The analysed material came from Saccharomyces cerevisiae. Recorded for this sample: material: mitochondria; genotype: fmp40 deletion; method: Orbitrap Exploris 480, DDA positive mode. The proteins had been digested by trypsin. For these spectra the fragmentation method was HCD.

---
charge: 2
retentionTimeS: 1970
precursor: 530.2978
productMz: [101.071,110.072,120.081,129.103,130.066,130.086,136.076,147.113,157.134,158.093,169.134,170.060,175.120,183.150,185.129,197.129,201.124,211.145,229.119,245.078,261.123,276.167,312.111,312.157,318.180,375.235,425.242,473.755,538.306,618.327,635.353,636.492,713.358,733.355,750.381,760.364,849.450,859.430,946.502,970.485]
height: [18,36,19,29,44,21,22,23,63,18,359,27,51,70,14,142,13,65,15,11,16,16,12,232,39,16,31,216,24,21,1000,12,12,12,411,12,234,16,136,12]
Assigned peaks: 175.12 (y1 +R), 276.17 (y2 +T), 375.24 (y3 +V), 538.31 (y4 +Y), 635.35 (y5 +P), 318.18 (y5^2+), 750.38 (y6 +D), 849.45 (y7 +V), 946.50 (y8 +P), 473.76 (y8^2+), 211.15 (b2 +IP), 425.24 (b4 +VD), 158.09 (y1-NH3), 618.33 (y5-NH3), 733.36 (y6-NH3), 183.15 (a2), 169.13 (int PV-CO), 197.13 (int PV), 201.12 (int VT), 261.12 (int PY), 312.16 (int PVD), 136.08 (imm. Y)
Best hit: IPVDPYVTR - secure
Modifications: none; Molecular formula: C49H78N12O14; Calculated mass: 1058.5760 Da; Cleavages seen: 8 of 8; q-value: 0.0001; From protein: Small ribosomal subunit protein mS29 (RSM23, Q01163); Location: 362-370; Taxon: Saccharomyces cerevisiae; Measured neutral mass: 1058.581 Da; Order not fixed by the main ion series: none